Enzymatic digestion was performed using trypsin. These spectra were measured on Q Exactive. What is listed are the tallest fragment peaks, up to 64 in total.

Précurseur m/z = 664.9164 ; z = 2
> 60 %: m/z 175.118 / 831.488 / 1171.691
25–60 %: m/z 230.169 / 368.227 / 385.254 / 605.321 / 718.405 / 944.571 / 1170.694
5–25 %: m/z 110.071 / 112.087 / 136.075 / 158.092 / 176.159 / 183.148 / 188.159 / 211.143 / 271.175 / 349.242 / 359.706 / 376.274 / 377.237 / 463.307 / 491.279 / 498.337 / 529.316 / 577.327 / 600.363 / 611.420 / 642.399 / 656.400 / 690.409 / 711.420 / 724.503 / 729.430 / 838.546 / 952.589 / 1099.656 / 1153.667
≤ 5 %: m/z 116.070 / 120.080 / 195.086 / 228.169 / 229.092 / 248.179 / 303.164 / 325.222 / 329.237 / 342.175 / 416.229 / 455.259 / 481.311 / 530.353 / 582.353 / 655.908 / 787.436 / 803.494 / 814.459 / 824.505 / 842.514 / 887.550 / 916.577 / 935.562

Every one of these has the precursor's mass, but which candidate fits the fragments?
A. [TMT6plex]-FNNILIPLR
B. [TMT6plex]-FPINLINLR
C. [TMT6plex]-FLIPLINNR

[TMT6plex]-FNNILIPLR, listed as A. Matched b and y ions: 13 for A, 3 for B and 3 for C.

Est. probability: 99%
Ion assignments:
112.087 → immonium R-NH3
120.080 → immonium F
158.092 → y1-NH3
175.118 → y1
183.148 → int IP-CO
211.143 → int IP
229.092 → int NN
230.169 → tag ion
271.175 → y2-NH3
342.175 → int NNI
349.242 → a1
368.227 → y3-NH3
377.237 → b1
385.254 → y3
455.259 → int NNIL
481.311 → y4-NH3
491.279 → b2
498.337 → y4
577.327 → a3
605.321 → b3
611.420 → y5
655.908 → prec-H2O^2
656.400 → prec-NH3^2
690.409 → a4
718.405 → b4
724.503 → y6
803.494 → a5
814.459 → b5-NH3
831.488 → b5
838.546 → y7
916.577 → a6
935.562 → y8-NH3
944.571 → b6
952.589 → y8